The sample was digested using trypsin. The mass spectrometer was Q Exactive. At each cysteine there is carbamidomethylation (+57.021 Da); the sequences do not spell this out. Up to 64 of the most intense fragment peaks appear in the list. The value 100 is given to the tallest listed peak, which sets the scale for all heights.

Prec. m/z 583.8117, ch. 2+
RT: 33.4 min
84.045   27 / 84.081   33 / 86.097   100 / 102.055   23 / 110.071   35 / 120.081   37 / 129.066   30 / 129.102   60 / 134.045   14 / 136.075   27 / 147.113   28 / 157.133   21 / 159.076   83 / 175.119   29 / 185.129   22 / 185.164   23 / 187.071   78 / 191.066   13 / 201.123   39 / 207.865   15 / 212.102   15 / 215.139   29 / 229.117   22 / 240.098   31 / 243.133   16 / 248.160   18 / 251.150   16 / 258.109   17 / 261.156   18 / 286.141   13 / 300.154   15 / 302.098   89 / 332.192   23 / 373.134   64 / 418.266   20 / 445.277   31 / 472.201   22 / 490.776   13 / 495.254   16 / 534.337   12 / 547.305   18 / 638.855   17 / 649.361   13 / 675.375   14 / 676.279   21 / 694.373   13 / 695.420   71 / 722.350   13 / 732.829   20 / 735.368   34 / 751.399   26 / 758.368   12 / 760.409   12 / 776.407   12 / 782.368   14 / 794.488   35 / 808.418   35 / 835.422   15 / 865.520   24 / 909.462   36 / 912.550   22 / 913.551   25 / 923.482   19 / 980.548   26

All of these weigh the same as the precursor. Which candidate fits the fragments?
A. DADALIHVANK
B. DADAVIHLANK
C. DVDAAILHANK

B
Matched b and y ions by option: 11 for A, 15 for B and 6 for C.

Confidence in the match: 99%
Labelled peaks: 86.097 imm L/I, 302.098 b3, 159.076 a2, 187.071 b2, 695.420 y6, 373.134 b4, 129.102 y1-H2O, 110.071 imm H, 794.488 y7, 84.081 imm K-NH3, 445.277 y4, 147.113 y1, 980.548 y9, 865.520 y8, 332.192 y3, 185.129 int. LA, 472.201 b5, 157.133 int. LA-CO, 261.156 y2, 251.150 int. IH, 835.422 b8, 286.141 int. DAV, 722.350 b7, 490.776 y9++
Probable co-eluting peptide: EQTGGFEGLTK [z=2] - 248.160 y2, 258.109 b2, 418.266 y4, 547.305 y5, 694.373 y6, 751.399 y7, 808.418 y8, 909.462 y9